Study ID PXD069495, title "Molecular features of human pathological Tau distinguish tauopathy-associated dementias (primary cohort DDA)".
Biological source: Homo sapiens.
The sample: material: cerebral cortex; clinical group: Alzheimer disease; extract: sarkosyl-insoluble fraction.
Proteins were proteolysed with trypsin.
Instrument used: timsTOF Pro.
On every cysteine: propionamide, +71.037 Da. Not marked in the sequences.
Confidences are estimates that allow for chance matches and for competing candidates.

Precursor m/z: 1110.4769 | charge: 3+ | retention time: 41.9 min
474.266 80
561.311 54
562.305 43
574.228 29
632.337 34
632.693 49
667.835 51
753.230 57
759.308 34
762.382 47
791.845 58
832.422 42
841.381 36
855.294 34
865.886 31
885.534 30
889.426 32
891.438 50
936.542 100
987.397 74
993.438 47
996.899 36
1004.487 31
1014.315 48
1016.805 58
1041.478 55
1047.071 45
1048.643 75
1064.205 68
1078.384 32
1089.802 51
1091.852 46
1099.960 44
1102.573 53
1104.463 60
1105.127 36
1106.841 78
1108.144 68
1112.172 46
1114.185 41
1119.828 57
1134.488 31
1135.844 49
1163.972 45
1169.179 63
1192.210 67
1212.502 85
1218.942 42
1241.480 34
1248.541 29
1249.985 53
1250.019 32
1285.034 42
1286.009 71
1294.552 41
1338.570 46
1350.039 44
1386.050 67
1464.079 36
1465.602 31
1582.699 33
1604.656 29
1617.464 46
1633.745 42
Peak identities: y4 (474.27); y6 +AS (632.34); y8 +AE (832.42); y9 +G (889.43); y12 +DEN(+0.98) (1248.54); y24 2+ (1294.55); b8 (841.38); b10 +AE (1041.48); b24 2+ (1285.03); b28 2+ (1464.08); y18-H2O 2+ (987.40); y24-NH3 2+ (1286.01); precursor-H2O 3+ (1104.46)
Proposed sequence: TAM(+15.99)STPHVAEPAENEQDEQDEN(+0.98)GAEASADLR (confidence 0.65); TAM(+15.99)STPHVAEPAEN(+0.98)EQDEQDENGAEASADLR (confidence 0.15); TAMSTP(+15.99)HVAEPAEN(+0.98)EQDEQDENGAEASADLR (confidence 0.05)
Too few site-determining ions to place the modification firmly.
Protein: Moesin (MSN, P26038)